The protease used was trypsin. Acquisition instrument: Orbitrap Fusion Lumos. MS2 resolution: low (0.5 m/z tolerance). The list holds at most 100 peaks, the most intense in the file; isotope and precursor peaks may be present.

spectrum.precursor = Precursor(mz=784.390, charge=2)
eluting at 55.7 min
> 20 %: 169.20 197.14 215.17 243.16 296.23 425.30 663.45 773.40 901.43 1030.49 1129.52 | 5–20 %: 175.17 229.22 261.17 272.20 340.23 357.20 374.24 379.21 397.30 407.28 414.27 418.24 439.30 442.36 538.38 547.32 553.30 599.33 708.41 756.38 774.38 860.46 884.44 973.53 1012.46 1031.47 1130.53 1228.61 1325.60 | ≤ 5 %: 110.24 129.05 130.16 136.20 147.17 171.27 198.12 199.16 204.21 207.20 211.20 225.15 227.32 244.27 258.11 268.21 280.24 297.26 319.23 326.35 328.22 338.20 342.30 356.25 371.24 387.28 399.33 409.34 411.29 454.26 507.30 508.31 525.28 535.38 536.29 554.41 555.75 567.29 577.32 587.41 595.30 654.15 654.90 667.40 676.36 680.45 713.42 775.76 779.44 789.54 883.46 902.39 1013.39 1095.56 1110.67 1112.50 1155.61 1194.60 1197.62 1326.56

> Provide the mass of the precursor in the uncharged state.
1566.765 Da, from (m/z − 1.00728) × 2.

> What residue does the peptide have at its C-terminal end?
R = arginine.

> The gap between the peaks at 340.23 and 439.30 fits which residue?
A gap of 99.07 fits valine (V), residue mass 99.07.

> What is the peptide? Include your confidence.
- IEPVVEQPEEGWR (99%)

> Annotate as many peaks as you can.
[(175.17, "y1"), (215.17, "a2"), (225.15, "b2-H2O"), (243.16, "b2"), (340.23, "b3"), (411.29, "a4"), (418.24, "y3"), (439.30, "b4"), (442.36, "y7-H2O²⁺"), (538.38, "b5"), (547.32, "y4"), (663.45, "y11²⁺"), (667.40, "b6"), (676.36, "y5"), (756.38, "y6-NH3"), (773.40, "y6"), (774.38, "y6 iso1"), (883.46, "y7-H2O"), (884.44, "y7-NH3"), (901.43, "y7"), (902.39, "y7 iso1"), (1012.46, "y8-H2O"), (1030.49, "y8"), (1031.47, "y8 iso1"), (1112.50, "y9-NH3"), (1129.52, "y9"), (1130.53, "y9 iso1"), (1228.61, "y10"), (1325.60, "y11"), (1326.56, "y11 iso1")]

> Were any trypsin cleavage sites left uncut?
No missed sites.